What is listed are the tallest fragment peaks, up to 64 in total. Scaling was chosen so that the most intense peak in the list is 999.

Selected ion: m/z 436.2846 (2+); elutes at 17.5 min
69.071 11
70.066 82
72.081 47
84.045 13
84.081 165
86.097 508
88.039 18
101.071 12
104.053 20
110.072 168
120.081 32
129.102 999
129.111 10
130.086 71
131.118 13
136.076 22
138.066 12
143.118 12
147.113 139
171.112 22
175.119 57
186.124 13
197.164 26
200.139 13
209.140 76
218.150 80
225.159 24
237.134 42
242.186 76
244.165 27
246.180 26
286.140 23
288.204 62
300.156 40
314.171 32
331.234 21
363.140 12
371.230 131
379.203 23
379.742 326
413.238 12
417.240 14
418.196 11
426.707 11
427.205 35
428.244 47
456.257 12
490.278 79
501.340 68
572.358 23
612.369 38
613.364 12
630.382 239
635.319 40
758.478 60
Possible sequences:
1) IKEGLLAK, 99%
Mods: none | Elemental formula: C40H74N10O11 | Calculated mass: 870.5539 Da | Precursor mass error: +0.9 ppm | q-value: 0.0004 | Protein match: Multifunctional fusion protein (PSYICH_LOCUS15693, A0A9P0GGQ2) | Residues: 369-376 | Stretches of unproven order: G4-L5
Explained peaks:
84.05 → immonium E-H2O
84.08 → immonium K-NH3
86.10 → immonium L/I
129.10 → y_1-H2O
130.09 → y_1-NH3
143.12 → internal GL-CO
147.11 → y_1
171.11 → internal GL
200.14 → y_2-H2O
218.15 → y_2
225.16 → b_2-NH3
242.19 → b_2
300.16 → internal EGL
331.23 → y_3
371.23 → b_3
379.74 → y_7++
413.24 → internal EGLL
501.34 → y_5
612.37 → y_6-H2O
630.38 → y_6
758.48 → y_7

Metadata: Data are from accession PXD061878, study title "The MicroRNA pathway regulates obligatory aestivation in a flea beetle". Species: Psylliodes chrysocephalus. The sample: material: whole body, adult females (pool of 4). Protease: trypsin. Setup: Q Exactive, HCD.